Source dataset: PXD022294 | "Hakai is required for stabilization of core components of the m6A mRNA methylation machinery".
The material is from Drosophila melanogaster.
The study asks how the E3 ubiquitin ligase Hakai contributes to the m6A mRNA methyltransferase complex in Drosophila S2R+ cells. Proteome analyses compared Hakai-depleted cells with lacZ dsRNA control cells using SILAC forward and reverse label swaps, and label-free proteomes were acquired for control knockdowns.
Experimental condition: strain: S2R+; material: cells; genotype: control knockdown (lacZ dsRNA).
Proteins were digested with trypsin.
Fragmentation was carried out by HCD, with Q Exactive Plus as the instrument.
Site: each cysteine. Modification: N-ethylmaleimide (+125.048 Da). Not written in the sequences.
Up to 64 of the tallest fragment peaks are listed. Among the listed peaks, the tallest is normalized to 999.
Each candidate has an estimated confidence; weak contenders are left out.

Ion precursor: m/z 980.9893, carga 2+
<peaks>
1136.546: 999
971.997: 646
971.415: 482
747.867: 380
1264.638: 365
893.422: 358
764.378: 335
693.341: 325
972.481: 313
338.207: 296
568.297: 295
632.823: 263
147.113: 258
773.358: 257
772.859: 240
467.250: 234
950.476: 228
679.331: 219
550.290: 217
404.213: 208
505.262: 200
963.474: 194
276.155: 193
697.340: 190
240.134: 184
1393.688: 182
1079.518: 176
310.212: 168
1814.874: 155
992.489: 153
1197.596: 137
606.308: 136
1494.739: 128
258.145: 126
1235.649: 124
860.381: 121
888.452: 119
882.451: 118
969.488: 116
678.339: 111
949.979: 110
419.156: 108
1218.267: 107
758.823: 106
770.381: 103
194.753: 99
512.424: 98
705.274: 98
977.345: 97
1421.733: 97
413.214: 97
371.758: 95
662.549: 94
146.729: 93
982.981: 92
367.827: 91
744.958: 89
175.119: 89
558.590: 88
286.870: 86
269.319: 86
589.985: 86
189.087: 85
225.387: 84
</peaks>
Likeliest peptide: [Gln->pyro-Glu]-QLIETEKGSVEASTTQEK
Match confidence: 0.99
PTMs: cyclisation to pyroglutamate on the N-terminus
Intensity explained: 62%
From protein: Short stop, isoform H (shot, A1Z9J3)
Species: Drosophila melanogaster
Precursor neutral mass: 1959.964 Da
Order not fixed by the main ion series: Q1-I3
Peaks accounted for: y1 at 147.113; int(ST) at 189.087; y2-H2O at 258.145; y2 at 276.155; a3 at 310.212; b3 at 338.207; y3 at 404.213; b4 at 467.250; y4 at 505.262; b5-H2O at 550.290; b5 at 568.297; y5 at 606.308; y12^2 at 632.823; b13^2 at 678.339; b6-H2O at 679.331; y6 at 693.341; b6 at 697.340; y14^2 at 747.867; y7 at 764.378; b15-H2O^2 at 770.381; b8 at 882.451; y8 at 893.422; b9 at 969.488; parent-NH3^2 at 972.481; y9 at 992.489; y10 at 1079.518; y11 at 1136.546; b11 at 1197.596; y12 at 1264.638; y13 at 1393.688; y14 at 1494.739; b17 at 1814.874